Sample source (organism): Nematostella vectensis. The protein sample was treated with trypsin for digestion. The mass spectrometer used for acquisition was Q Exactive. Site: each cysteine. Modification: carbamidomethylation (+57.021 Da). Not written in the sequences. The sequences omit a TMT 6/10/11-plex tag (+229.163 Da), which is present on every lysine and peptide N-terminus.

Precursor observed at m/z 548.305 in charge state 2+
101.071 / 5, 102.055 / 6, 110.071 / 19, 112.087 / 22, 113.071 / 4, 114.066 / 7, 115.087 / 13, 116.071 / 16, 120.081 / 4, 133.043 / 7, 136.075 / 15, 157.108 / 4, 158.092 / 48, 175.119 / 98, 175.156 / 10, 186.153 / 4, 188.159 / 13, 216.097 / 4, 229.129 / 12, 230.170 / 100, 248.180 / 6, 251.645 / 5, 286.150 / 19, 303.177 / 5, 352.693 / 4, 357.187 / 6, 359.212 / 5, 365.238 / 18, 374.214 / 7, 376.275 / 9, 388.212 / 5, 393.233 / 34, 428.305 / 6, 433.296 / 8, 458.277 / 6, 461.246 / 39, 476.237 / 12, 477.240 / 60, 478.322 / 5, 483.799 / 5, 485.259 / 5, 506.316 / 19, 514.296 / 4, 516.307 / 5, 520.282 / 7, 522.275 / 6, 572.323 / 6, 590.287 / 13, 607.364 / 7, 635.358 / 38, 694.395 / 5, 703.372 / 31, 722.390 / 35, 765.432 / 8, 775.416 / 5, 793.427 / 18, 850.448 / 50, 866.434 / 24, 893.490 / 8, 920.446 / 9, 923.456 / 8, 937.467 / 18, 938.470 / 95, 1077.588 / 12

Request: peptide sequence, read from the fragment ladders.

Precursor m/z 548.305 at 2+ works out to 1094.595 Da neutral mass.

y-ion series, C-terminus onward, starting at 19.018 (water plus a proton):
y1 175.119: +156.101 = R
y? 303.177: +128.058 = maybe Q, or A + G; order not shown
y? 374.214: +71.037 = A
y? 461.246: +87.032 = S
y? 590.287: +129.041 = E
y? 703.372: +113.085 = L/I
From the final y ion to the full peptide (MH+): 392.23 = Y with the terminal +229.16

b series, read from the N-terminus, starting from a proton (1.007):
b1 393.233: +392.226 = Y with the terminal +229.16
b2 506.316: +113.083 = L/I
b3 635.358: +129.042 = E
b4 722.390: +87.032 = S
b5 793.427: +71.037 = A
b6 850.448: +57.021 = G
From the final b ion to the whole peptide (MH+ minus water): 227.14 = maybe A + R, or L/I + N, or Q + V; order not shown

Between the cleavages of b 850.448 and y 175.119, by the precursor mass: 71.04 = A

The matching peptide is YLESAGAR; 1094.592 Da is its calculated mass. The mass differences alone cannot distinguish L from I.

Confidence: almost certain
Assignments:
102.06: imm(E)
112.09: imm(R-NH3)
136.08: imm(Y)
157.11: y1-H2O+
158.09: y1-NH3+
175.12: y1+
216.10: int SAG
229.13: y2-NH3+
230.17: intact tag
286.15: y3-NH3+
303.18: y3+
357.19: y4-NH3+
365.24: a1+
374.21: y4+
393.23: b1+
461.25: y5+
478.32: a2+
506.32: b2+
590.29: y6+
607.36: a3+
635.36: b3+
694.40: a4+
703.37: y7+
722.39: b4+
765.43: a5+
775.42: b5-H2O+
793.43: b5+
850.45: b6+